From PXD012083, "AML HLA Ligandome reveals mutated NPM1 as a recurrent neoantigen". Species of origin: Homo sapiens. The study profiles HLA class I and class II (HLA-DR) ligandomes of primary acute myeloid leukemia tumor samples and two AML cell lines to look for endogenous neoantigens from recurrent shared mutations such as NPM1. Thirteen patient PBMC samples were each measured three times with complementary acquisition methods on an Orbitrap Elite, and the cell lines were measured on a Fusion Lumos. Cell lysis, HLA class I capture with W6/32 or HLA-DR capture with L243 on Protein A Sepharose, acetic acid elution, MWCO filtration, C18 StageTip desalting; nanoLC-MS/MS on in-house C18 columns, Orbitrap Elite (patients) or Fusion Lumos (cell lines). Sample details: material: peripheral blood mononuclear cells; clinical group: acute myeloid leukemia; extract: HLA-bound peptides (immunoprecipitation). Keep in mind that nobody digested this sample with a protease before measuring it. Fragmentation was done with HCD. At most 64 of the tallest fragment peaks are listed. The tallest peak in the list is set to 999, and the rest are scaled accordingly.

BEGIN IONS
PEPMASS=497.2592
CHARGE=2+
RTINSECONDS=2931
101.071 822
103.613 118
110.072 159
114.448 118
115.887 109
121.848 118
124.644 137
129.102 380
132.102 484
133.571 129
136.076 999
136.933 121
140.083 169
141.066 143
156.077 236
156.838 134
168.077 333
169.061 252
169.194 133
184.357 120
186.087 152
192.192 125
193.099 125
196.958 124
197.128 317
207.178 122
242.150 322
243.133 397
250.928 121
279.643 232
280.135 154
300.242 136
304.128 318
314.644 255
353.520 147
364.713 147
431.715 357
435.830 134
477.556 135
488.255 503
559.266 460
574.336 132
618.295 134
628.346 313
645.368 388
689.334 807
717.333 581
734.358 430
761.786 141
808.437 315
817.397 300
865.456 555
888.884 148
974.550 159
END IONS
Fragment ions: y1 +L (132.102); y5 (574.336); y6 +A (645.368); y7 +Y (808.437); y8 +G (865.456); b2 +QG (186.087); b7 (734.358); b8(2+) +Q (431.715); y2-18 (242.150); y2-17 (243.133); y6-17 (628.346); b2-18 (168.077); b2-17 (169.061); b5-17 (559.266); b5-18(2+) (279.643); b5-17(2+) (280.135); b7-17 (717.333); a1 (101.071); precursor-18(2+) (488.255); immonium Y (136.076)
Likeliest peptide: QGYARSAQL
Certainty: 0.99
Modified residues: none; Molecular formula: C42H68N14O14; Theoretical neutral mass: 992.5039 Da; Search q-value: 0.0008; Source protein: Leukotriene C4 synthase (LTC4S, Q16873); Residues: 95-103; Residues the ladder does not order: R5-A7